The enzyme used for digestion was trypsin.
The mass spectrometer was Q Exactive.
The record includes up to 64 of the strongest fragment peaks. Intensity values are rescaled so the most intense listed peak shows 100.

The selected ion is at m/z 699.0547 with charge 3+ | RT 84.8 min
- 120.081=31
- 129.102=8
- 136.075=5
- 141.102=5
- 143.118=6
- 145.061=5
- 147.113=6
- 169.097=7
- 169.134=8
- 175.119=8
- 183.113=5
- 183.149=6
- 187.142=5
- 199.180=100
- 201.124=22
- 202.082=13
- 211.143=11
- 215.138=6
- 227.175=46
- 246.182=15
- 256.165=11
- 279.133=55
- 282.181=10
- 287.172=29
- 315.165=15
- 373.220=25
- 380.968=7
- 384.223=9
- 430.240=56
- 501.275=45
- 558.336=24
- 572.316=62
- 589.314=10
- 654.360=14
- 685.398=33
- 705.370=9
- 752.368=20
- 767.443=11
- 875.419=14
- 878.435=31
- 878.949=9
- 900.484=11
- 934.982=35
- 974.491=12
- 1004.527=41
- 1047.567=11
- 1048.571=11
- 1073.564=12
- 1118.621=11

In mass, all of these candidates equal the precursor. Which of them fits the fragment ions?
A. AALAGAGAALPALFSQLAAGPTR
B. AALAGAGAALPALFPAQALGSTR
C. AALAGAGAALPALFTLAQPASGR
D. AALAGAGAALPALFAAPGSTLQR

Option: A; peptide: AALAGAGAALPALFSQLAAGPTR. Matched fragment ions of the b and y series: 12 for A, 7 for B, 7 for C and 7 for D.

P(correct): 90%
Ion assignments: 120.081 (imm. F); 175.119 (y1); 256.165 (b3); 282.181 (internal ALP); 373.220 (y3); 384.223 (b5); 430.240 (y4); 501.275 (y5); 572.316 (y6); 654.360 (b9); 685.398 (y7); 767.443 (b10); 900.484 (y9); 1047.567 (y10); 1048.571 (y10 isotope)